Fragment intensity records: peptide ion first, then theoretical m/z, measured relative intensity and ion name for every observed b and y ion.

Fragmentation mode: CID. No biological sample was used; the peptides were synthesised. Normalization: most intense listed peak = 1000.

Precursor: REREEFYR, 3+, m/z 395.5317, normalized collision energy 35
175.119 250 <y1>
221.630 230 <b3++>
243.129 70 <y3++>
286.151 370 <b2>
307.650 20 <y4++>
338.182 520 <y2>
350.672 630 <b5++>
372.172 110 <y5++>
424.206 340 <b6++>
442.252 60 <b3>
450.222 430 <y6++>
485.251 680 <y3>
505.738 490 <b7++>
514.743 1000 <y7++>
571.295 20 <b4>
614.293 190 <y4>
743.336 100 <y5>

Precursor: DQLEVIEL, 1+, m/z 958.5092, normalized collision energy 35
357.177 30 <b3>
473.297 20 <y4>
486.219 110 <b4>
585.288 440 <b5>
602.340 20 <y5>
698.372 770 <b6>
715.424 40 <y6>
827.415 1000 <b7>
843.482 30 <y7>

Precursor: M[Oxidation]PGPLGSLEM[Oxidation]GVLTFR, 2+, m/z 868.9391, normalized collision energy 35
322.187 69 <y2>
423.235 172 <y3>
512.254 69 <b5>
536.319 241 <y4>
613.316 34 <y11++>
692.409 172 <y6>
718.384 138 <y13++>
746.895 1000 <y14++>
769.391 69 <b8>
795.421 207 <y15++>
839.444 207 <y7>
968.487 207 <y8>
1081.571 138 <y9>
1168.603 138 <y10>
1201.559 34 <b12>
1225.625 379 <y11>
1314.643 34 <b13>
1435.761 138 <y13>
1492.783 103 <y14>